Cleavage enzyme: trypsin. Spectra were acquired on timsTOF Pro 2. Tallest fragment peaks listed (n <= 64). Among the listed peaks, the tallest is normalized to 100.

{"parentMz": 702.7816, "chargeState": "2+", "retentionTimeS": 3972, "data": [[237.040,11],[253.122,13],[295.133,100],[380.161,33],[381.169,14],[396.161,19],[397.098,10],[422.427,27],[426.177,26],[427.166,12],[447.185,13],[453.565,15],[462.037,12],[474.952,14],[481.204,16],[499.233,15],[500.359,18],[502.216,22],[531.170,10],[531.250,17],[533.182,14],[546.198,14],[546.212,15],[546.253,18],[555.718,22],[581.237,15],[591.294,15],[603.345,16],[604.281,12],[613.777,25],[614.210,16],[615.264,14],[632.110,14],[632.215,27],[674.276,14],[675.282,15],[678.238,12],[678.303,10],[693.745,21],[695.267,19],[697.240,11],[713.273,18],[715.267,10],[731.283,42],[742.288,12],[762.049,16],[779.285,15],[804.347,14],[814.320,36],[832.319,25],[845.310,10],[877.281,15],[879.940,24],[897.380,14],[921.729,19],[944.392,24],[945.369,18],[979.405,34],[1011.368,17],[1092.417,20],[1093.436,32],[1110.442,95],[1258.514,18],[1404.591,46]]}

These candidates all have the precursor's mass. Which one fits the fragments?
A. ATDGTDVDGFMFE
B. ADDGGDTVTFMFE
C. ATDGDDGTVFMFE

B, namely ADDGGDTVTFMFE. Matched fragment ions of the b and y series: 5 for A, 9 for B and 6 for C.

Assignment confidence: confident
Peak assignments:
- y2, 295.13
- internal TFM, 380.16
- y3, 426.18
- b6, 531.17
- b7-H2O, 614.21
- b7, 632.22
- y5, 674.28
- b8-H2O, 713.27
- b8, 731.28
- b9-H2O, 814.32
- b9, 832.32
- b10, 979.41
- b11-H2O, 1092.42
- b11, 1110.44